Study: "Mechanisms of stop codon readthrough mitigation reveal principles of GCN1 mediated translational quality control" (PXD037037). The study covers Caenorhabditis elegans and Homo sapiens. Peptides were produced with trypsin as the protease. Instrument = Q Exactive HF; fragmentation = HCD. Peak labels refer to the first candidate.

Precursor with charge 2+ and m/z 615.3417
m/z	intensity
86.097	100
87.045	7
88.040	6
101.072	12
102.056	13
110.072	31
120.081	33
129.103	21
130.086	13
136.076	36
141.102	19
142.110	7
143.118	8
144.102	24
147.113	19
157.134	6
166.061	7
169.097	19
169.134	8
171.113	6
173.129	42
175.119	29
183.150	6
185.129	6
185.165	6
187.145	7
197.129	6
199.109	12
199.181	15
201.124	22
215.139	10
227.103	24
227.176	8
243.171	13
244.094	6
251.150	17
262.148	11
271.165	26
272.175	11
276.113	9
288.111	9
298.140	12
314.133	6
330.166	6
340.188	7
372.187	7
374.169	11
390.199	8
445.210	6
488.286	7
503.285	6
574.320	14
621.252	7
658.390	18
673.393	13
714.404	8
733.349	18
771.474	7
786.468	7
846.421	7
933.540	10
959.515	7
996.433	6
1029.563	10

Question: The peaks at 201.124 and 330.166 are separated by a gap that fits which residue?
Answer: The interval measures 129.042 and matches glutamate (E), residue mass 129.043.

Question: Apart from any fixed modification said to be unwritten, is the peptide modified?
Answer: No, nothing to report.

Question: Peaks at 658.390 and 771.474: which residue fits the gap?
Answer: The residue matching the gap of 113.084 is leucine or isoleucine (L/I), residue mass 113.084.

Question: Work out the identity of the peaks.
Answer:
175.119,y1 +R
488.286,y4 +LAE
658.390,y6 +GI
771.474,y7 +L
1029.563,y9 +EE
201.124,b2 +SI
330.166,b3 +E
173.129,a2
86.097,imm L/I
102.056,imm E

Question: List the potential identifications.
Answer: SIEELGILAER
Confidence: near certain